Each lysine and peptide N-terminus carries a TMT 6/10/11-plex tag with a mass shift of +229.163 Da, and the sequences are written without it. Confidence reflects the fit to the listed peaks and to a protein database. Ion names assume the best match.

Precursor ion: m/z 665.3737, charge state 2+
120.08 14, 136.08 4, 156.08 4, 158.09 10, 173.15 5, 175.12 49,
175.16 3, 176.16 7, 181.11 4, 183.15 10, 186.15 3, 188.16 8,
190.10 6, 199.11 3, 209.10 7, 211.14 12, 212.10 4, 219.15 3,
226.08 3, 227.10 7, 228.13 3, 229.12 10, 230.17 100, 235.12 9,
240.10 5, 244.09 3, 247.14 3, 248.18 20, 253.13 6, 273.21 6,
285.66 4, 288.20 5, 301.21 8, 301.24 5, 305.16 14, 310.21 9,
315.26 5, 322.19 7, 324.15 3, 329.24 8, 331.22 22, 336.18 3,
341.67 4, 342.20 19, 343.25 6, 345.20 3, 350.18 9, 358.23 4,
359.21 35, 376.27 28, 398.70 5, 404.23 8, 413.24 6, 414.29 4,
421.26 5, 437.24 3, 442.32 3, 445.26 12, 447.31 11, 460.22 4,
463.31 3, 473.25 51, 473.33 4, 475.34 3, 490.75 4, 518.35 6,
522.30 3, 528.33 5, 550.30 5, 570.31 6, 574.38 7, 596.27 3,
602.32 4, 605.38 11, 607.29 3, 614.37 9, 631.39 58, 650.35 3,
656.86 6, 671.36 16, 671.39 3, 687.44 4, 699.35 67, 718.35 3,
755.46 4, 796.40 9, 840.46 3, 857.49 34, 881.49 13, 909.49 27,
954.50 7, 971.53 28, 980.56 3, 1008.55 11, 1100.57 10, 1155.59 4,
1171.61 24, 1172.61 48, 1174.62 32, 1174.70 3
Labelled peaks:
m/z 120.08: immonium F
m/z 158.09: y1-NH3
m/z 175.12: y1
m/z 183.15: PI-CO internal
m/z 199.11: PE-CO internal
m/z 211.14: PI internal
m/z 212.10: NP internal
m/z 219.15: VF-CO internal
m/z 227.10: PE internal
m/z 230.17: cleaved tag
m/z 247.14: VF internal
m/z 305.16: y2-NH3
m/z 310.21: PIV internal
m/z 322.19: y2
m/z 324.15: PEP internal
m/z 331.22: a1
m/z 359.21: b1
m/z 404.23: y3-NH3
m/z 421.26: y3
m/z 437.24: PEPI internal
m/z 445.26: a2
m/z 473.25: b2
m/z 570.31: b3
m/z 614.37: y5-NH3
m/z 631.39: y5
m/z 656.86: precursor-NH3²⁺
m/z 671.36: a4
m/z 699.35: b4
m/z 796.40: b5
m/z 840.46: y7-NH3
m/z 857.49: y7
m/z 881.49: a6
m/z 909.49: b6
m/z 954.50: y8-NH3
m/z 971.53: y8
m/z 980.56: a7
m/z 1008.55: b7
Proposed sequence: ENPEPIVFR
Posterior probability: 99%
Elemental formula: C58[13C]4H97N14[15N]O17
Monoisotopic mass: 1328.7291 Da
Precursor error: +2.8 ppm
Share of listed intensity explained: 60%
Bond coverage: 8 of 8
Source protein: Dual specificity protein phosphatase MPK-4 (MKP-4, Q9VWF4)
Position in protein: 225-233
Taxon: Drosophila melanogaster
Precursor neutral mass: 1328.733 Da
Order not fixed by the main ion series: none

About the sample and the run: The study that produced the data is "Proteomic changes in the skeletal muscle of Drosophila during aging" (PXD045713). Sample species: Drosophila melanogaster. Sample details: run type: fraction series; strain: w1118; material: thorax (skeletal muscle), male; mixed conditions: age 1 week and 8 weeks; fraction: 6. The proteins underwent trypsin digestion. The measurements used Orbitrap Fusion as the mass spectrometer and HCD for fragmentation.